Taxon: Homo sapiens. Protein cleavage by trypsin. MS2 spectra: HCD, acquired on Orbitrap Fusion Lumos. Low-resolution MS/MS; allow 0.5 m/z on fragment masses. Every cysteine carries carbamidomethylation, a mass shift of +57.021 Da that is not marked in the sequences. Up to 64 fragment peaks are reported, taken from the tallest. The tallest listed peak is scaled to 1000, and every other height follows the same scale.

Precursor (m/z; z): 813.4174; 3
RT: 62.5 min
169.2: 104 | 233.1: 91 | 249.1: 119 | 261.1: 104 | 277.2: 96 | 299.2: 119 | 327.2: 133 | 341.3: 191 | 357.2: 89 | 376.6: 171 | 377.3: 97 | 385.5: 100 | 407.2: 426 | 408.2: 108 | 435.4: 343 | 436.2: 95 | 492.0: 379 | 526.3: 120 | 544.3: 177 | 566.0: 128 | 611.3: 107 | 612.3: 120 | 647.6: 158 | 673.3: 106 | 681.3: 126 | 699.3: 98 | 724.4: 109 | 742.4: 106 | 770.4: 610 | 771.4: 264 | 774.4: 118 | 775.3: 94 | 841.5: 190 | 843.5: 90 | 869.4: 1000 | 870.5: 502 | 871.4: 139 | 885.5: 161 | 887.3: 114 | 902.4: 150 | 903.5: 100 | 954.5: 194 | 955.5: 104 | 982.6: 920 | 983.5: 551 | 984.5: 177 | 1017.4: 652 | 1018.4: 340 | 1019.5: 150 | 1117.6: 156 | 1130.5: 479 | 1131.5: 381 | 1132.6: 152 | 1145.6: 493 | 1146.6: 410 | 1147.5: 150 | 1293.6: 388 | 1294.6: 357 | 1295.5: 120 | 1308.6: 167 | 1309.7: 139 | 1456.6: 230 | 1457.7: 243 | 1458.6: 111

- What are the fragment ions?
  407.2 y3, 544.3 y4, 673.3 y5, 774.4 y6, 902.4 y7, 1017.4 y8, 1130.5 y9, 566.0 y9²⁺, 1293.6 y10, 647.6 y10²⁺, 1456.6 y11, 612.3 b5, 699.3 b6, 770.4 b7, 869.4 b8, 435.4 b8²⁺, 982.6 b9, 492.0 b9²⁺, 1145.6 b10, 1308.6 b11, 526.3 y4-H2O, 885.5 y7-NH3, 681.3 b6-H2O, 742.4 a7, 841.5 a8, 954.5 a9 or y16-H2O²⁺, 408.2 y3+i, 771.4 b7+i, 903.5 y7+i, 983.5 b9+i, 1018.4 y8+i, 1131.5 y9+i, 1294.6 y10+i, 1309.7 b11+i, 1457.7 y11+i

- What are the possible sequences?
  RVQEVSAVLYYLDQTEHPYK
Probability: 99%

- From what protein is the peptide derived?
  Ryanodine receptor 1 (RYR1, P21817), residues 3595 to 3614.

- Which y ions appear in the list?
  y3, y4, y5, y6, y7, y8, y9, y10 and y11.

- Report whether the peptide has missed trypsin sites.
  1 missed: after R1.

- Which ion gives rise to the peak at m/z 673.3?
  m/z 673.3, ion y5, the last 5 residues (EHPYK), charge 1+.